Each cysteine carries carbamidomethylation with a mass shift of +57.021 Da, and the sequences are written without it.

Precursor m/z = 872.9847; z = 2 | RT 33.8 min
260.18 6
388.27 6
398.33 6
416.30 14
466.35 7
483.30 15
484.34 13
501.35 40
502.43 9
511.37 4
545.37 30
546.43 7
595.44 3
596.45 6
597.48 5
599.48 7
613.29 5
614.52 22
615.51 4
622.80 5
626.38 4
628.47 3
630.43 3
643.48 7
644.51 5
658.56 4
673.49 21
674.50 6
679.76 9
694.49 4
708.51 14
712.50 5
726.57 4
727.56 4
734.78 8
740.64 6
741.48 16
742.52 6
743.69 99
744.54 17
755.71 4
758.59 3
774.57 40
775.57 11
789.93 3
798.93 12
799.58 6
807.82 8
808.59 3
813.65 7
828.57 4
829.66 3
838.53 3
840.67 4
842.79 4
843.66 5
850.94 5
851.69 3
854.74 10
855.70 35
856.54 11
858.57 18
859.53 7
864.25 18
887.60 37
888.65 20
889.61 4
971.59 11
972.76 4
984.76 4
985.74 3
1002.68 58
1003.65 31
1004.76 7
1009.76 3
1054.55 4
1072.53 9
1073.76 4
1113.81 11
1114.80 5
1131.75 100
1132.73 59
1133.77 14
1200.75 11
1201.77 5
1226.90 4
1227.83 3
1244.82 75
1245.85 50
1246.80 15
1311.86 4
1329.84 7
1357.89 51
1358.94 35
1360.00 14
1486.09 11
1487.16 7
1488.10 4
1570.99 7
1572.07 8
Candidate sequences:
1. MQKLIEDITKEQLR: near certain
Elemental formula: C75H133N21O24S; Explained intensity: 72%; Cleavages seen: 11 of 13; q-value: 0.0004; Protein: Large ribosomal subunit protein bL19 (rplS, O31742); Position in protein: 1-14; Taxon: Bacillus subtilis; Precursor neutral mass: 1743.955 Da; Order not fixed by the main ion series: M1-Q2, Q12-L13
Identified fragments:
y3 416.30
y4 545.37
y5 673.49
y6 774.57
y7 887.60
y8 1002.68
y9 1131.75
y10 1244.82
y11 1357.89
y11²⁺ 679.76
y12 1486.09
y12²⁺ 743.69
b2 260.18
b3 388.27
b4 501.35
b5 614.52
b7 858.57
b8 971.59
b10 1200.75
b11 1329.84
b13 1570.99
y3-H2O 398.33
y8-H2O 984.76
y12-H2O²⁺ 734.78
b4-H2O 483.30
b5-H2O 596.45
b6-NH3 726.57
b7-H2O 840.67
b11-H2O 1311.86
precursor-H2O²⁺ 864.25
b4 M+1 502.43
y4 M+1 546.43
b5 M+1 615.51
y5 M+1 674.50
y6 M+1 775.57
b7 M+1 859.53
y7 M+1 888.65
b8 M+1 972.76
y8 M+1 1003.65
y9 M+1 1132.73
b10 M+1 1201.77
y10 M+1 1245.85
y11 M+1 1358.94
y12 M+1 1487.16
b13 M+1 1572.07

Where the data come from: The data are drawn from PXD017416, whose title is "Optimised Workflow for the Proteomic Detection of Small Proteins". Derived from Bacillus subtilis subsp. subtilis str. 168. Experimental condition: strain: 168 trp+; material: cells (intracellular proteins); extract: Arg-C digest; method: LTQ Orbitrap Elite, CID. Fragmentation method: CID. Fragment masses are of low resolution, good to about 0.5 m/z.